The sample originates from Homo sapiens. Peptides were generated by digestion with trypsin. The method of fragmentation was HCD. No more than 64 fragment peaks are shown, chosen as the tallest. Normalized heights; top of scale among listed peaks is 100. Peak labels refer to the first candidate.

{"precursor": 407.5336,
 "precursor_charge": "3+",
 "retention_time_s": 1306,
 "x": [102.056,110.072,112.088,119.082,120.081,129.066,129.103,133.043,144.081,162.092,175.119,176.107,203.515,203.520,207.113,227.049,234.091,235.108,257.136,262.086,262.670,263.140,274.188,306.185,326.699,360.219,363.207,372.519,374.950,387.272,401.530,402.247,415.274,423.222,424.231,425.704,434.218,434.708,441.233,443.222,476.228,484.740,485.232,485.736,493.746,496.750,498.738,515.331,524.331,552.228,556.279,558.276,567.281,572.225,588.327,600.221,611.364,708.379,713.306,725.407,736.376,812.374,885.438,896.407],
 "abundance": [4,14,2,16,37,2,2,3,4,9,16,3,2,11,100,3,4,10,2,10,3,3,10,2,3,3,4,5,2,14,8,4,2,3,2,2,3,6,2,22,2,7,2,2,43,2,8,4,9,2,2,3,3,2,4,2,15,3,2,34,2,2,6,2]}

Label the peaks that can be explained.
{"175.119": "y1", "274.188": "y2", "387.272": "y3", "524.331": "y4", "262.670": "y4++", "611.364": "y5", "306.185": "y5++", "725.407": "y6", "363.207": "y6++", "885.438": "y7", "443.222": "y7++", "493.746": "y8++", "567.281": "y9++", "235.108": "b2", "708.379": "y6-NH3", "434.218": "y7-H2O++", "434.708": "y7-NH3++", "484.740": "y8-H2O++", "485.232": "y8-NH3++", "558.276": "y9-H2O++", "207.113": "a2", "401.530": "p-H2O+++", "234.091": "internal-TC(cam)-CO", "262.086": "internal-TC(cam)", "110.072": "Imm-H", "112.088": "Imm-R-NH3", "120.081": "Imm-F", "133.043": "Imm-C(cam)", "485.736": "y8-NH3++ isotope"}

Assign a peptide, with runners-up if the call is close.
SFTC(cam)NSHLVR
Match confidence: 0.99

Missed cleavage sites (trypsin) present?
Zero missed sites.